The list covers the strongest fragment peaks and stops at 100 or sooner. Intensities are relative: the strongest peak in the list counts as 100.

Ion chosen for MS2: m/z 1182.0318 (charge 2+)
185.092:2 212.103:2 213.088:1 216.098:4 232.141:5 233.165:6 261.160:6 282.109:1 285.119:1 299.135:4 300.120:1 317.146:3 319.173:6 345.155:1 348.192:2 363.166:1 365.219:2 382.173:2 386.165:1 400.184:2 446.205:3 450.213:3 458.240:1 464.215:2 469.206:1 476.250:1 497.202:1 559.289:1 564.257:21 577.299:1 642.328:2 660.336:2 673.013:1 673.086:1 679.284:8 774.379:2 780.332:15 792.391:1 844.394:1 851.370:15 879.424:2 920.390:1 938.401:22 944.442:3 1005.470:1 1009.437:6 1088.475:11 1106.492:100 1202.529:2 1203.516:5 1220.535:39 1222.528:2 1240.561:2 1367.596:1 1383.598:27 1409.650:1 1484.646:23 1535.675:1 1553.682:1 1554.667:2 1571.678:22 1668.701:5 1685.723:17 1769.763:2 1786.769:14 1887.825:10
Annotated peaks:
y2 +GR 232.141
y3 +S 319.173
y4 +M 450.213
y5 +N 564.257
y6 +D 679.284
y7 +T 780.332
y8 +A 851.370
y9 +S 938.401
y10 +A 1009.437
y11 +P 1106.492
y12 +N 1220.535
y13 +Y 1383.598
y14 +T 1484.646
y15 +S 1571.678
y16 +N 1685.723
y17 +T 1786.769
y18 +T 1887.825
b2 +IF 261.160
b3 +S 348.192
b4 +Q 476.250
b5 +T 577.299
b7 +TN 792.391
b8 +S 879.424
y9-H2O 920.390
y11-H2O 1088.475
y12-H2O 1202.529
y12-NH3 1203.516
y16-NH3 1668.701
b4-H2O 458.240
b5-H2O 559.289
b6-H2O 660.336
b7-H2O 774.379
b11-NH3 1240.561
a2 233.165
NP internal 212.103
SQ internal 216.098
SQT-H2O internal 299.135
SQT internal 317.146
FSQ-H2O internal 345.155
FSQ internal 363.166
YNPA internal 446.205
FSQT internal 464.215
Match: IFSQTTNSTYNPASATDNMSGR, 99%
Modifications: none | Chemical formula: C97H151N29O38S | Monoisotopic mass: 2362.0496 Da | Intensity explained: 92% | Cleavages seen: 19 of 21 | From protein: Nucleoporin NUP192 (NUP192, P47054) | Protein positions: 366-387 | Neutral mass: 2362.049 Da | Stretches of unproven order: I1-F2, G21-R22

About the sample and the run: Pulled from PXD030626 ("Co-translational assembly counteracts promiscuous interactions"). The origin of the sample is Saccharomyces cerevisiae. Sample conditions: material: affinity pull-down eluate. The peptides come from proteins digested with trypsin. These spectra were measured on Orbitrap Fusion Lumos. Fragments with a clear isotope pattern were recalculated as singly charged ions.